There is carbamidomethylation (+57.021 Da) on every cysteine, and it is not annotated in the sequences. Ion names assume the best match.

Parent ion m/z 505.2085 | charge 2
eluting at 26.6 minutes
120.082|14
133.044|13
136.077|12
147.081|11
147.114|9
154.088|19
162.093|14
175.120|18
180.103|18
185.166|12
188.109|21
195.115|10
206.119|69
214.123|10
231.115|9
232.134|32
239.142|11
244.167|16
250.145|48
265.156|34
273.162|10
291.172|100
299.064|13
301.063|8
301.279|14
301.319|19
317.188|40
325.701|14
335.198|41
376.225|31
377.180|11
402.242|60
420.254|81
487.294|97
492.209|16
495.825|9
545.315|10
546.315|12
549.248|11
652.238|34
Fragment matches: y1 +R at 175.120, y3 +SD at 377.180, y4 +D at 492.209, y5 +C at 652.238, a2 at 231.115, immonium F at 120.082, immonium C(cam) at 133.044
Interpretation: [-17.0265]-QFVCDSDR [0.90]
Modified residues: cyclisation to pyroglutamate on the N-terminus
Calculated monoisotopic mass: 1008.3971 Da
Mass error: +5.3 ppm
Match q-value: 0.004
Protein: Low-density lipoprotein receptor (LDLR, P01130)
Residues: 125-132
Order not shown by the fragments: Q1-V3, S6-D7

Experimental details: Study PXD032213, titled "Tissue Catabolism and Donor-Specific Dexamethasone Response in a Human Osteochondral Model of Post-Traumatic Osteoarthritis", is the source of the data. The biological material was derived from Homo sapiens. The sample: material: explant culture medium; clinical group: normal (Collins grade 0-1); treatment: mechanical injury + TNF-alpha/IL-6/sIL-6R; dose: 60% strain impact; 25 ng/mL TNF-alpha + 50 ng/mL IL-6 + 250 ng/mL sIL-6R; time: pooled medium days 3-21; medium: low-glucose phenol red-free DMEM. Proteins were cut into peptides with trypsin. Fragmentation: HCD; instrument: Q Exactive HF-X.